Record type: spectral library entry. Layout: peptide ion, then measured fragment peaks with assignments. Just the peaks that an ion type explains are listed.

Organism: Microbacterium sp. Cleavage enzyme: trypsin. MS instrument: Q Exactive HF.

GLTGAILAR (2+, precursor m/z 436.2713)
74.061(29) (imm. T), 86.097(80) (imm. L/I),
131.081(9) (TG-CO internal), 141.066(2) (TG-H2O internal),
143.118(100) (a2), 157.134(4) (AI-CO internal),
158.092(2) (y1-NH3), 159.077(23) (TG internal),
171.113(31) (b2), 175.119(17) (y1),
185.129(2) (AI internal), 212.103(6) (TGA-H2O internal),
229.129(3) (y2-NH3), 230.113(12) (TGA internal),
246.155(9) (y2), 254.150(2) (b3-H2O),
272.161(2) (b3), 311.171(3) (b4-H2O),
342.211(2) (y3-NH3), 343.199(2) (LTGA internal),
359.240(25) (y3), 382.209(5) (b5-H2O),
472.324(24) (y4), 543.362(22) (y5),
600.383(33) (y6), 701.431(32) (y7)
Probability correct: 0.99